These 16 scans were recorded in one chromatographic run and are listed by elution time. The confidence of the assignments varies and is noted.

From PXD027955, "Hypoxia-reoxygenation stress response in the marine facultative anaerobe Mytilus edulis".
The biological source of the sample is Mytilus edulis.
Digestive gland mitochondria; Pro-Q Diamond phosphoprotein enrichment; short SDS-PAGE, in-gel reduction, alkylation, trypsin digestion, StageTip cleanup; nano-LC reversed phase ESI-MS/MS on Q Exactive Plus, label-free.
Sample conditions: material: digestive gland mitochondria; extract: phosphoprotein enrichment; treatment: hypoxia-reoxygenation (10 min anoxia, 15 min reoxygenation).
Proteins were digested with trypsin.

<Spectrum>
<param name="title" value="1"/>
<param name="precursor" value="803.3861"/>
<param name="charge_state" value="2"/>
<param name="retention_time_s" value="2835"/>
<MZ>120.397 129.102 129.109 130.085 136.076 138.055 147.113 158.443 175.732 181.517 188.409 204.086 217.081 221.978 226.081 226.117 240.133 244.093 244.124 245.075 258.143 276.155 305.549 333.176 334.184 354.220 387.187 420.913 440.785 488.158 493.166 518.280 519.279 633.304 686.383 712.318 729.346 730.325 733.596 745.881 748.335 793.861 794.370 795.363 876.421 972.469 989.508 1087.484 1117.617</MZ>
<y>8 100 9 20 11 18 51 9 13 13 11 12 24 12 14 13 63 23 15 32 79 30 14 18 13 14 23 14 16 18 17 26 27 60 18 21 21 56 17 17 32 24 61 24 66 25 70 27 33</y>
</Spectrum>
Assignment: DENEKLKDDLEEK picked at isotope +1
Probability: 99%
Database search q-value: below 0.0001; Observed mass: 1604.758 Da (M+1 peak)
Fragment annotation: 129.10: y1-H2O; 258.14: y2-H2O; 989.51: y8; 876.42: y7; 794.37: parent-NH3++; 633.30: y5; 730.33: y6-H2O; 147.11: y1; 1117.62: y9; 245.08: b2; 748.34: y6; 276.16: y2; 519.28: y4 13C; 1087.48: b9; 518.28: y4; 972.47: b8; 217.08: a2; 244.09: internal EN; 387.19: y3-H2O; 729.35: b6; 712.32: b6-NH3; 130.09: y1-NH3; 488.16: b4; 226.08: internal EN-H2O

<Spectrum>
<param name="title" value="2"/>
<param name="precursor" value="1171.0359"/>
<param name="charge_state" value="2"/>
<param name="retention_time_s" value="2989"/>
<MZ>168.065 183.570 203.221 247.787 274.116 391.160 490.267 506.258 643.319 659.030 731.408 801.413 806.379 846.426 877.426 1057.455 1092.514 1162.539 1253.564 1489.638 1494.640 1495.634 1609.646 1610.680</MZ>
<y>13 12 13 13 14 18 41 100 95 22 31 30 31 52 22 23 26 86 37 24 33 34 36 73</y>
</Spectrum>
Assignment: VKFDQIDNQC[Carbamidomethyl]TNAYHSQSGK picked at isotope +1
Probability: 80%
Not ruled out: VKFDQIDN[Deamidated]QC[Carbamidomethyl]TNAYHSQSGK (prob. 5%)
A deamidated peptide is hard to tell from a heavier isotope of the unmodified one.
Observed mass: 2340.057 Da (M+1 peak)
Fragment annotation under the best match: 506.26: y5; 643.32: y6; 846.43: b7; 490.27: b4; 1609.65: y14; 1495.63: y13 13C; 1494.64: y13; 806.38: y7; 731.41: b6; 1092.51: y10; 877.43: y8; 391.16: internal FDQ

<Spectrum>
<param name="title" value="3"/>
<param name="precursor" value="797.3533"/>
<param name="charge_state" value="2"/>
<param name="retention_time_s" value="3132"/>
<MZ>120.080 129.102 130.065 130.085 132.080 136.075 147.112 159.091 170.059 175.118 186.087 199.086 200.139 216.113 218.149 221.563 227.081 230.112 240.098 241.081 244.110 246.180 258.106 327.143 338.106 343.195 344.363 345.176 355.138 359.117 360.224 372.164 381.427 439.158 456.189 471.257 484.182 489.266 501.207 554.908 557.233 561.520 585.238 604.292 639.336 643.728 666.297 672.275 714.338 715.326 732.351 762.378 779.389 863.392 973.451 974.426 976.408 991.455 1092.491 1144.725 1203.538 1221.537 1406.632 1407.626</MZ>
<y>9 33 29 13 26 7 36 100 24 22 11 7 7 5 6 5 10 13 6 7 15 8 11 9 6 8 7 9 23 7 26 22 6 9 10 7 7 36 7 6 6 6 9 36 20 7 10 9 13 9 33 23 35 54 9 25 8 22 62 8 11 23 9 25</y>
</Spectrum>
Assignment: WGQETQMQDENVK picked at isotope +1
Probability: 99%
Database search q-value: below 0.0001; Observed mass: 1592.692 Da (M+1 peak)
Fragment annotation: 159.09: imm. W; 1092.49: y9; 863.39: y7; 147.11: y1; 489.27: y4; 604.29: y5; 129.10: y1-H2O; 732.35: y6; 360.22: y3; 1407.63: y12 13C; 974.43: y8-NH3; 355.14: b3-NH3; 1221.54: y10; 372.16: b3; 991.46: y8; 244.11: b2; 230.11: internal TQ; 714.34: y6-H2O; 130.09: y1-NH3; 186.09: internal GQ; 1203.54: y10-H2O; 258.11: internal QE; 666.30: y11-H2O++; 973.45: y8-H2O; 715.33: y6-NH3; 1406.63: y12; 343.20: y3-NH3; 246.18: y2; 359.12: internal DEN; 501.21: b4; 471.26: y4-H2O; 484.18: b4-NH3; 240.10: internal QE-H2O; 216.11: a2

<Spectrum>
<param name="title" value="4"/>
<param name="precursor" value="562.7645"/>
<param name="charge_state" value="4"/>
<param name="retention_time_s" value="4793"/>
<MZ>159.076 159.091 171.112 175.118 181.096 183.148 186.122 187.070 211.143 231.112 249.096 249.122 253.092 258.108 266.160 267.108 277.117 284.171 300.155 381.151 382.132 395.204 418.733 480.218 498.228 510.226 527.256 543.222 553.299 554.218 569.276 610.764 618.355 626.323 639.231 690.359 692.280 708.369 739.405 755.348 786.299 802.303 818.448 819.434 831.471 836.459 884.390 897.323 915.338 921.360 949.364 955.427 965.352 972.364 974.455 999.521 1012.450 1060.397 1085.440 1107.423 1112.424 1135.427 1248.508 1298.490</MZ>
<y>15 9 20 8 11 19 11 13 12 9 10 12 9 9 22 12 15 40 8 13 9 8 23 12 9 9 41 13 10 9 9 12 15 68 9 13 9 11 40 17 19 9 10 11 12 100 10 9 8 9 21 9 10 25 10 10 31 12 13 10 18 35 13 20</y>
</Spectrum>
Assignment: IGEFEQEHDYYPLVNEHK picked at isotope +1
Probability: 99%
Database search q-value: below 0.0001; Observed mass: 2247.029 Da (M+1 peak)
Fragment annotation: 836.46: y7; 626.32: y5; 527.26: y4; 284.17: y2; 739.41: y6; 418.73: y7++; 266.16: y2-H2O; 171.11: b2; 183.15: internal PL-CO; 159.08: internal GE-CO; 277.12: internal EF; 187.07: internal GE; 543.22: b9++; 1085.44: b9; 381.15: internal NEH; 1248.51: b10; 249.12: internal EF-CO; 480.22: internal VNEH; 211.14: internal PL; 267.11: internal EH; 819.43: y7-NH3; 999.52: y8; 249.10: internal EH-H2O; 818.45: y7-H2O; 553.30: internal PLVNE; 253.09: internal HD; 510.23: y4-NH3; 382.13: internal EHD; 258.11: internal EQ; 395.20: y3-H2O; 300.16: b3

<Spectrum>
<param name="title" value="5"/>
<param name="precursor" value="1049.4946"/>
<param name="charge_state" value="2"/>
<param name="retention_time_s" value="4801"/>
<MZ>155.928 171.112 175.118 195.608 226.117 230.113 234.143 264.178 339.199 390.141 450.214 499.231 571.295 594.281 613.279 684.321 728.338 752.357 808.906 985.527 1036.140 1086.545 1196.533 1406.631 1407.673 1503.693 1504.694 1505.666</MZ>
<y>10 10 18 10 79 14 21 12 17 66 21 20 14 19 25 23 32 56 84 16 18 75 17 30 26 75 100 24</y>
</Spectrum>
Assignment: KYTNSPPIFDSYAYTDSK picked at isotope +1
Probability: 90%
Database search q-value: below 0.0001; Observed mass: 2096.975 Da (M+1 peak)
Fragment annotation: 1504.69: y13 13C; 1503.69: y13; 752.36: y13++; 1406.63: y12; 613.28: y5; 684.32: y6; 234.14: y2; 450.21: y4; 594.28: b5; 1196.53: y10

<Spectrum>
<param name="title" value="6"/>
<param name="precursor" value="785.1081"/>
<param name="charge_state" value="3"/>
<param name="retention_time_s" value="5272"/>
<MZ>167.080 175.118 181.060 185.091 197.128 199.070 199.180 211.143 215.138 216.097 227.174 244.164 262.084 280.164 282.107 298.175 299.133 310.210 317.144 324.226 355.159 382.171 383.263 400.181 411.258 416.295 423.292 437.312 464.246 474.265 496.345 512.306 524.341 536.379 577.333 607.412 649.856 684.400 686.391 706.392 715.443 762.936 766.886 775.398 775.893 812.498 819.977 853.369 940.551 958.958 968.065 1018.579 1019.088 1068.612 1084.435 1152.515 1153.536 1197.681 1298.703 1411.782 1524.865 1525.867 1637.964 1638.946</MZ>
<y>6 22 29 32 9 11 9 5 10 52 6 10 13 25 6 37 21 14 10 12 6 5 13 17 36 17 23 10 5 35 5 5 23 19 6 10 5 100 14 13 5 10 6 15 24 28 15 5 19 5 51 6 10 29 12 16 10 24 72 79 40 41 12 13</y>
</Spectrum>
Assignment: SQTTPSLLIITEQQKPLPTTR picked at isotope +1
Probability: 99%
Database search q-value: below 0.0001; Observed mass: 2352.302 Da (M+1 peak)
Fragment annotation: 684.40: y6; 1411.78: y12; 1298.70: y11; 216.10: b2; 968.07: y17++; 1525.87: y13 13C; 1524.87: y13; 298.18: internal PSL; 411.26: internal PSLL; 474.27: y4; 185.09: internal PS; 1068.61: y9; 812.50: y7; 280.16: internal PSL-H2O; 524.34: internal PSLLI; 175.12: y1; 299.13: b3-H2O; 940.55: y8; 400.18: b4-H2O; 706.39: y12++; 1637.96: y14; 199.07: b2-NH3; 317.14: b3; 1019.09: y18++ 13C; 215.14: internal IT; 762.94: y13++; 197.13: internal IT-H2O; 199.18: internal LL-CO; 227.17: internal LL; 1018.58: y18++; 167.08: internal PS-H2O; 649.86: y11++; 211.14: internal PL

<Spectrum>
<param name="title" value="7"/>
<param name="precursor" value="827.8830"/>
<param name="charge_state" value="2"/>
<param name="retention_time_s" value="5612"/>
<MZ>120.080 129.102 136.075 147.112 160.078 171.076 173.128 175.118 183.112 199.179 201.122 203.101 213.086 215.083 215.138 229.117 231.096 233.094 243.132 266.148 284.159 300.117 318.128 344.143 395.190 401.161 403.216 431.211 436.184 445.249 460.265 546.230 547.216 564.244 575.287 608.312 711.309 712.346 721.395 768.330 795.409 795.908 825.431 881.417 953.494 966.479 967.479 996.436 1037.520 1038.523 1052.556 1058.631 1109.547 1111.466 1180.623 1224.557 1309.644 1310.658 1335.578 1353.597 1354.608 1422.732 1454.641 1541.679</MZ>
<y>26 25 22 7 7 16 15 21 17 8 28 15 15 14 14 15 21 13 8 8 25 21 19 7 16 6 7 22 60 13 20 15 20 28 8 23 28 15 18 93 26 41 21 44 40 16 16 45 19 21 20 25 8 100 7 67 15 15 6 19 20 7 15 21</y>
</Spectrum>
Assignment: LDSDDAANMLYVNGR picked at isotope +1
Probability: 90%
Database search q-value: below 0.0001; Observed mass: 1653.751 Da (M+1 peak)
Fragment annotation: 201.12: a2; 608.31: y5; 136.08: imm. Y; 1038.52: y9 13C; 175.12: y1; 1037.52: y9; 721.40: y6; 967.48: y8 13C; 966.48: y8; 229.12: b2; 445.25: y4

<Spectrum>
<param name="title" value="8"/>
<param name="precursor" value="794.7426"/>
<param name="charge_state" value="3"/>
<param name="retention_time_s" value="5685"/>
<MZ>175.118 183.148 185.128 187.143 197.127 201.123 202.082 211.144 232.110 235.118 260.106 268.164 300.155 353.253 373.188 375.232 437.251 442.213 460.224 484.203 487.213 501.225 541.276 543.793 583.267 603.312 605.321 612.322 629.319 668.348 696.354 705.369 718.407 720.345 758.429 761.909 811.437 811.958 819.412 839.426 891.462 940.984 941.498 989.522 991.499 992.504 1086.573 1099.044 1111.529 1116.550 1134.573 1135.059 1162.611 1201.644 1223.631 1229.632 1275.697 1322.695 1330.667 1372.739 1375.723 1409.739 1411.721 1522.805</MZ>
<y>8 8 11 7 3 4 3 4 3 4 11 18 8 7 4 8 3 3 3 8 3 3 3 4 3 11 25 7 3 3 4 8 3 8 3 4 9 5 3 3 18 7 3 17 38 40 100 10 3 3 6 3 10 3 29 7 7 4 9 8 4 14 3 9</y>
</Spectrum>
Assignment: LADSNVC[Carbamidomethyl]VLSVHPGLVDTEVTR picked at isotope +1
Probability: 99%
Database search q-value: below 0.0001; Observed mass: 2381.206 Da (M+1 peak)
Fragment annotation: 1086.57: y10; 1223.63: y11; 605.32: y5; 891.46: y16++; 268.16: internal PGL; 989.52: y9; 1409.74: y13; 185.13: b2; 603.31: y11-H2O++; 260.11: internal VC[Carbamidomethyl]; 1099.04: y20++; 1522.81: y14; 811.44: y15++; 720.35: y6; 300.16: b3; 375.23: y3; 175.12: y1; 484.20: b5-NH3; 705.37: y13++; 940.98: y17++; 612.32: y11++; 1134.57: y21++; 235.12: internal HP; 761.91: y14++; 373.19: internal C[Carbamidomethyl]VL; 696.35: y13-H2O++; 1322.70: y12; 201.12: internal LS; 543.79: y10++; 232.11: internal VC[Carbamidomethyl]-CO; 460.22: internal C[Carbamidomethyl]VLS; 819.41: y7; 583.27: b6-NH3; 437.25: internal LSVH; 501.23: b5; 202.08: internal SN

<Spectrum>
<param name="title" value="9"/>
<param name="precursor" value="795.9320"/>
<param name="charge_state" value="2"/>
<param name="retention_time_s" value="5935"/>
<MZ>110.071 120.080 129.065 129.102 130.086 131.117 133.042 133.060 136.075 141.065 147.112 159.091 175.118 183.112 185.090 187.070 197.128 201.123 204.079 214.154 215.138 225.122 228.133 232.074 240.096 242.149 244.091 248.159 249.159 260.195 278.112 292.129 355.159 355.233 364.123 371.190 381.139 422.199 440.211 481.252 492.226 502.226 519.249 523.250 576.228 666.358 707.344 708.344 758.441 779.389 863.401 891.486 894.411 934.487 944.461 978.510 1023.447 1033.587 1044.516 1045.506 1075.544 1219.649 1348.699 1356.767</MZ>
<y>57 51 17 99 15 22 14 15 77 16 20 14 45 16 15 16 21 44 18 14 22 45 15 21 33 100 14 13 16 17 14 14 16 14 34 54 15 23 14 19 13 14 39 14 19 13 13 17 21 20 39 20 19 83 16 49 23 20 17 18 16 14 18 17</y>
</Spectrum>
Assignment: LQELQSEFNLQIK picked at isotope +1
Probability: 99%
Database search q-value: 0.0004; Observed mass: 1589.849 Da (M+1 peak)
Fragment annotation: 242.15: b2; 129.10: y1-H2O; 371.19: b3; 120.08: imm. F; 978.51: y8; 225.12: b2-NH3; 147.11: y1; 891.49: y7; 481.25: y8-NH3++; 1348.70: y11; 260.20: y2; 130.09: y1-NH3; 355.23: internal LQI; 1219.65: y10; 214.15: a2

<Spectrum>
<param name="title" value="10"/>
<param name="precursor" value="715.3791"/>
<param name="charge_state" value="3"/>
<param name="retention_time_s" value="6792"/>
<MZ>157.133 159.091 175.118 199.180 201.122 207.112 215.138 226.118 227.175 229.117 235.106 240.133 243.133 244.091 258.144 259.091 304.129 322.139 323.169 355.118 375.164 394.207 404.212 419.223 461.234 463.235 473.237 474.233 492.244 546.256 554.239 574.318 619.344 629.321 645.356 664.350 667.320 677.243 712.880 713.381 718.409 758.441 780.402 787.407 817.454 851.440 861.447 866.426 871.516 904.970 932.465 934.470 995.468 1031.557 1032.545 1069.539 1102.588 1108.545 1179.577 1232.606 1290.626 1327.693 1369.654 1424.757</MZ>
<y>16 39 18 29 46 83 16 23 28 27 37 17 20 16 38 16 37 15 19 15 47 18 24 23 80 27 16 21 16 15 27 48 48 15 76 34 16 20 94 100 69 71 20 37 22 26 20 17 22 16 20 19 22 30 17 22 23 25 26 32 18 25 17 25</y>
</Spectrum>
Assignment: SFSAVINPPQAC[Carbamidomethyl]ILAIGGAEK picked at isotope +1
Probability: 98%
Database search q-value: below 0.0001; Observed mass: 2143.115 Da (M+1 peak)
Fragment annotation: 713.38: y14++ 13C; 712.88: y14++; 207.11: a2; 461.23: y5; 645.36: y7; 758.44: y8; 574.32: y6; 375.16: b4-H2O; 258.14: y2-H2O; 235.11: b2; 304.13: b3-H2O; 664.35: y13++; 1031.56: y10; 199.18: internal IL-CO; 227.18: internal IL; 554.24: internal PPQAC[Carbamidomethyl]; 1327.69: y13; 1424.76: y14; 404.21: y4; 226.12: internal PQ; 1102.59: y11; 871.52: y9; 474.23: b5-H2O; 323.17: internal PPQ; 394.21: internal PPQA; 667.32: internal PPQAC[Carbamidomethyl]I; 492.24: b5; 322.14: b3

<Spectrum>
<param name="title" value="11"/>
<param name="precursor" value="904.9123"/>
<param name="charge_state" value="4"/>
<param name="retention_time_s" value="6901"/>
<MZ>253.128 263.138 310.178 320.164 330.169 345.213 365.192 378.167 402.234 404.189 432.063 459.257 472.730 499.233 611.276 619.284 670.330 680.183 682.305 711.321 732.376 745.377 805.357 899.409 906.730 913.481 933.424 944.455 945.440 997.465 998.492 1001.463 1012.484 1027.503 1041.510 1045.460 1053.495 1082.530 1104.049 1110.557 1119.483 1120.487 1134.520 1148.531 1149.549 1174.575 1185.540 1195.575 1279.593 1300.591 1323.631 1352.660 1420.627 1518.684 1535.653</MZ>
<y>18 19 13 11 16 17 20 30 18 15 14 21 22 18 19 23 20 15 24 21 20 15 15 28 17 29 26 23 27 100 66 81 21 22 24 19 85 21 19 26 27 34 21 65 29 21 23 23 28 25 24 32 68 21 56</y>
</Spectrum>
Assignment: VYDANNIEEGDKYPPLYVDGPFGEGHQDWYK picked at isotope +1
Probability: 50%
Not ruled out: VYDAN[Deamidated]NIEEGDKYPPLYVDGPFGEGHQDWYK (prob. 20%); VYDANN[Deamidated]IEEGDKYPPLYVDGPFGEGHQDWYK (prob. 15%)
A deamidated peptide is hard to tell from a heavier isotope of the unmodified one.
Observed mass: 3615.620 Da (M+1 peak)
Fragment annotation under the best match: 1420.63: y12; 1535.65: y13; 1120.49: y9 13C; 378.17: b3; 899.41: y15++; 1119.48: y9; 933.42: y7; 682.31: y11++; 1134.52: y19++; 1518.68: y26-NH3++; 263.14: b2; 611.28: y4; 310.18: y2

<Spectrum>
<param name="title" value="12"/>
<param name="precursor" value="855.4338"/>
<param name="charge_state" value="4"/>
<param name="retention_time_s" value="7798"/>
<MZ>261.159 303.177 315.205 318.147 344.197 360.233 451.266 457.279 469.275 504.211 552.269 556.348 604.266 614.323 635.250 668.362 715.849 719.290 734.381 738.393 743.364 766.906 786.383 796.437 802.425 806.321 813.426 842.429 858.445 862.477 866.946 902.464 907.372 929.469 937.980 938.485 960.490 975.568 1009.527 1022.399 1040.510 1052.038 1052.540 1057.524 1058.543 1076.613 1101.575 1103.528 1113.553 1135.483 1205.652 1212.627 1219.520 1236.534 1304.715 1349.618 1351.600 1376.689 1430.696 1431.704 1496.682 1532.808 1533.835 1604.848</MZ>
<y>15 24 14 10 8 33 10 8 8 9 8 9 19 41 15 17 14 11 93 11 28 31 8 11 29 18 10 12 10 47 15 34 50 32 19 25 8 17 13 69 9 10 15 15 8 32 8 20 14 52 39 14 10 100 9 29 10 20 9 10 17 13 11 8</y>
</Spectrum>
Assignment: AM[Oxidation]VDAMKPGSVIVDLAAEAGGNVETIKPGELYR picked at isotope +1
Probability: 95%
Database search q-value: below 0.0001; Observed mass: 3417.706 Da (M+1 peak)
Fragment annotation: 734.38: y6; 862.48: y7; 1205.65: y10; 902.46: y17++; 929.47: y18-NH3++; 1076.61: y9; 766.91: y14++; 802.43: y15++; 938.49: y18++ 13C; 1103.53: b11; 937.98: y18++; 975.57: y8; 1057.52: b22++; 635.25: b6; 1052.54: y20++ 13C; 866.95: y16++; 715.85: b14++; 1532.81: y14; 738.39: y13++; 318.15: b3; 858.45: y16-NH3++; 451.27: y3; 1052.04: y20++; 1431.70: b14 13C; 504.21: b5; 1430.70: b14; 1304.72: y11; 552.27: b11++; 1101.58: y21++

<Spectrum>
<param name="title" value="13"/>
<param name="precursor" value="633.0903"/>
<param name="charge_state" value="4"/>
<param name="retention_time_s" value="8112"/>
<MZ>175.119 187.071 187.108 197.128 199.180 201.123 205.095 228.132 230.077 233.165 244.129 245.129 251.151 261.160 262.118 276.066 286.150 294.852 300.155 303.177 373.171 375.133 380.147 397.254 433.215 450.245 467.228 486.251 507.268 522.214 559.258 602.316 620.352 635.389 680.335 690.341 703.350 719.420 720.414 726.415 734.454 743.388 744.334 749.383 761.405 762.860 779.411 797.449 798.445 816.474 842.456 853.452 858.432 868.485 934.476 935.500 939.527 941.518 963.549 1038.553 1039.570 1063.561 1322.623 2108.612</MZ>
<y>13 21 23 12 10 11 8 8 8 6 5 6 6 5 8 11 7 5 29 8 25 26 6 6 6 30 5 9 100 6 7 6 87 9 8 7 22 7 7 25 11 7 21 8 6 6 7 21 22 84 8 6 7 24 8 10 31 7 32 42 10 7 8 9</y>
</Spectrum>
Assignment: SVGEIIKDYDSDKLFPVLGFGAR picked at isotope +3
Probability: 99%
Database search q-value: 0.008; Observed mass: 2528.332 Da (M+3 peak)
Fragment annotation: 507.27: y5; 620.35: y6; 816.47: y8; 963.55: y9; 450.25: y4; 300.16: internal GEI; 373.17: b4; 187.11: b2; 187.07: internal GE; 175.12: y1; 197.13: internal PV; 486.25: b5; 1322.62: b12; 262.12: internal GFG; 303.18: y3; 842.46: b8; 205.10: internal GF; 719.42: y7; 286.15: y3-NH3; 761.41: y14++; 433.22: y4-NH3; 245.13: internal FP; 233.17: internal LF-CO; 244.13: b3; 261.16: internal LF

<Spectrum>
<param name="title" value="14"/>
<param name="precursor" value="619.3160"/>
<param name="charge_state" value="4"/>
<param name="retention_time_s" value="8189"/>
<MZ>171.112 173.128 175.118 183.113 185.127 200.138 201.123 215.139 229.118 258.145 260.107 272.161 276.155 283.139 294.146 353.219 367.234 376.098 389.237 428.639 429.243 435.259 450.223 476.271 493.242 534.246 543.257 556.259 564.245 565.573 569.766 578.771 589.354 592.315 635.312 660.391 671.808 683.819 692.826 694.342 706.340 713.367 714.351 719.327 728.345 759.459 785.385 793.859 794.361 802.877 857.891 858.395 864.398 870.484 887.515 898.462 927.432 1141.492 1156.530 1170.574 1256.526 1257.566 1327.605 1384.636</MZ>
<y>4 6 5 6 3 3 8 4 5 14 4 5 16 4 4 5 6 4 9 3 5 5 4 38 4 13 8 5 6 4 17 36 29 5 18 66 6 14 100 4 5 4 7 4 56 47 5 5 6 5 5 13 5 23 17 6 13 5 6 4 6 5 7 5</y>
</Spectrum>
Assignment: KPDRDEWGTALDAMQVALSLEK picked at isotope +1
Probability: 99%
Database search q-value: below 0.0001; Observed mass: 2473.235 Da (M+1 peak)
Fragment annotation: 692.83: b12++; 660.39: y6; 728.35: b13++; 759.46: y7; 476.27: y4; 578.77: b10++; 589.35: y5; 870.48: y8-NH3; 635.31: b11++; 887.52: y8; 569.77: b10-H2O++; 276.16: y2; 683.82: b12-H2O++; 258.15: y2-H2O; 534.25: b9-H2O++; 858.40: b15++ 13C; 927.43: b7; 389.24: y3; 201.12: internal LS; 543.26: b9++; 794.36: b14++ 13C; 173.13: internal LS-CO; 183.11: internal LS-H2O; 1156.53: b10; 1384.64: b12; 857.89: b15++; 793.86: b14++; 435.26: y8-H2O++; 229.12: internal LD; 272.16: internal ALS; 171.11: internal VA; 260.11: internal MQ; 185.13: internal AL

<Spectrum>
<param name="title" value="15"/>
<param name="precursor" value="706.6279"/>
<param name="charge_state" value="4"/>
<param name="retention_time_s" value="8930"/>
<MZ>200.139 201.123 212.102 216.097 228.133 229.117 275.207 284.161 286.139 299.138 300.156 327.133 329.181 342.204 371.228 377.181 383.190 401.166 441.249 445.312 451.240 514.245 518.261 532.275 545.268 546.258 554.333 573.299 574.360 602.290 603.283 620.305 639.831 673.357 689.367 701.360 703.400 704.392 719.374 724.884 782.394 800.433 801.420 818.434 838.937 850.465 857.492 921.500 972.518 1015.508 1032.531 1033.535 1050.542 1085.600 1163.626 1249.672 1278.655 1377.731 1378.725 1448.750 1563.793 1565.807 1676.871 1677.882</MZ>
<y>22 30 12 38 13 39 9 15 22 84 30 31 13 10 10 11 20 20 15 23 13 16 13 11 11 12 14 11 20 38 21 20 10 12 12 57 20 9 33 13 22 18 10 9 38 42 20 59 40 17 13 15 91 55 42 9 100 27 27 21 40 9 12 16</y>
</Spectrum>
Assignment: QTIGYGVVTNILDAVDIEAFEEGLKK picked at isotope +1
Probability: 99%
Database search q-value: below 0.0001; Observed mass: 2822.482 Da (M+1 peak)
Fragment annotation: 1278.66: y11; 1050.54: y9; 921.50: y8; 701.36: b7-H2O; 1163.63: y10; 850.47: y7; 1563.79: y14; 229.12: internal LD; 216.10: internal TN; 838.94: y15++; 602.29: b6-H2O; 719.37: b7; 201.12: internal VT; 300.16: internal LDA; 1378.73: y12 13C; 1377.73: y12; 445.31: y4; 200.14: internal NI-CO; 286.14: internal DAV; 782.39: y14++; 603.28: b6-NH3; 1448.75: y13; 703.40: y6; 620.31: b6; 574.36: y5; 383.19: b4-NH3; 401.17: internal DAVD; 800.43: b8-H2O; 1015.51: b10-H2O; 1677.88: y15 13C; 284.16: y7+++; 1033.54: b10; 724.88: y13++; 228.13: internal NI; 1032.53: y9-H2O; 329.18: internal TNI; 689.37: y12++; 212.10: b2-H2O; 546.26: b5-NH3; 1676.87: y15; 377.18: internal GYGV; 545.27: b5-H2O; 801.42: b8-NH3; 639.83: y11++; 342.20: internal ILD; 818.43: b8; 275.21: y2

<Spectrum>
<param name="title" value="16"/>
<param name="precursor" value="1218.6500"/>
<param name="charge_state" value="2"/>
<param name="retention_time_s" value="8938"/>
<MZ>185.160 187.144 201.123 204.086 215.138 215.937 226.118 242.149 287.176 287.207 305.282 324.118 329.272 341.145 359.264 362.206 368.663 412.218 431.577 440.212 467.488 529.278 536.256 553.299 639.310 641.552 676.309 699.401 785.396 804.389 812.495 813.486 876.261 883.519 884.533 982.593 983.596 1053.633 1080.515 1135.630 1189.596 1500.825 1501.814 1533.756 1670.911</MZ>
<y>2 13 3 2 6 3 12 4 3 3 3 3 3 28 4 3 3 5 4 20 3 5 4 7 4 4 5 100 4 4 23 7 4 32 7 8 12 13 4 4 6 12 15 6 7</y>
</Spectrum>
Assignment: TLFAGGM[Oxidation]AGIFNWAVALPQDVLK picked at isotope +1
Probability: 90%
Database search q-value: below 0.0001; Observed mass: 2435.285 Da (M+1 peak)
Fragment annotation: 699.40: y6; 883.52: y8; 341.15: internal PQD; 812.50: y7; 440.21: internal PQDV; 1053.63: y10; 187.14: a2; 226.12: internal PQ; 1500.83: y13; 983.60: y9 13C; 982.59: y9; 553.30: internal PQDVL; 1670.91: y15; 215.14: b2; 676.31: b7-H2O; 529.28: b6-H2O; 359.26: y3; 242.15: internal AGI; 362.21: b3